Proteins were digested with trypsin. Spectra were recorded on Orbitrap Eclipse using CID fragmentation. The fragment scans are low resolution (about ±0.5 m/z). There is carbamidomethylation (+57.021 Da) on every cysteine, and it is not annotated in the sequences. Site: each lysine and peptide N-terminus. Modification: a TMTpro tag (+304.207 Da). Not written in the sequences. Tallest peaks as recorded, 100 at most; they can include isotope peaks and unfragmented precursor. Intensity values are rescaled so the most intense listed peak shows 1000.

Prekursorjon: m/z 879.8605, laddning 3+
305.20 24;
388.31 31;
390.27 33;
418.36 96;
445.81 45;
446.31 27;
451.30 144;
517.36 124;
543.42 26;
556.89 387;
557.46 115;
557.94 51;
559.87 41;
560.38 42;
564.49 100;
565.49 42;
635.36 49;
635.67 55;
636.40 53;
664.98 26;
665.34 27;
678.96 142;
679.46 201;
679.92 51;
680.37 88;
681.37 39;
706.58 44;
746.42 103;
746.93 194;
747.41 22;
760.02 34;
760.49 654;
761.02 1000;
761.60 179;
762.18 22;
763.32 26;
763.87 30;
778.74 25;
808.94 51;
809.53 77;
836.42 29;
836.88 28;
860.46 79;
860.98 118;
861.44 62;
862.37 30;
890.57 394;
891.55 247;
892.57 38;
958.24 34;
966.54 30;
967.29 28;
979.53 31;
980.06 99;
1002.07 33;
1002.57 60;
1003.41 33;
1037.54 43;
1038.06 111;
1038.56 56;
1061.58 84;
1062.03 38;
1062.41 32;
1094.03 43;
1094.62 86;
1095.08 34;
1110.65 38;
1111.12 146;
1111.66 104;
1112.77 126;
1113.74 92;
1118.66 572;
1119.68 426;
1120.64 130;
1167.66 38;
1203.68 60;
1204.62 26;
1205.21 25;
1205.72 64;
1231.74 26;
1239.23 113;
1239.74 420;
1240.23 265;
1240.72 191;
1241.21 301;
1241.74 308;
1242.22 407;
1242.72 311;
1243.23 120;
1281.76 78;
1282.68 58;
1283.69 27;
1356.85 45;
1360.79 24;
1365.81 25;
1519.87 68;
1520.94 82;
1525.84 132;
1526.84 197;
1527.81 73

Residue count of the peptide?
Length: 15 residues.

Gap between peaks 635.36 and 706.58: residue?
It works out to 71.22, which fits alanine (A) (residue mass 71.04).

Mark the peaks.
451.30 (y1 +K), 564.49 (y2 +L), 635.36 (y3 +A), 706.58 (y4 +A), 890.57 (y6 +PS), 445.81 (y6^2), 1118.66 (y8 +PM), 559.87 (y8^2), 1281.76 (y9 +Y), 1525.84 (y11 +PF), 980.06 (y12^2 +K), 1061.58 (y13^2 +Y), 1111.12 (y14^2 +V), 418.36 (b1 +L), 517.36 (b2 +V), 1112.77 (b4 +YK), 556.89 (b4^2), 1356.85 (b6 +PF), 678.96 (b6^2), 1519.87 (b7 +Y), 760.49 (b7^2), 966.54 (b11^2), 1002.07 (b12^2 +A), 1038.06 (b13^2 +A), 1094.62 (b14^2 +L), 390.27 (a1), 565.49 (y2 M+1), 891.55 (y6 M+1), 1113.74 (b4 M+1), 1119.68 (y8 M+1), 1282.68 (y9 M+1)

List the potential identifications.
* LVYKPFYPMPSAALK (prob. 0.99)

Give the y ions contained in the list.
y1, y2, y3, y4, y6, y8, y9, y11, y12, y13 and y14.

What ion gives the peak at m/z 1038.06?
m/z 1038.06 corresponds to b13^2, i.e. the first 13 residues (LVYKPFYPMPSAA), charge 2+.

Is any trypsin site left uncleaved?
None.

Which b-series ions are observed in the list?
b1, b2, b4, b6, b7, b11, b12, b13 and b14.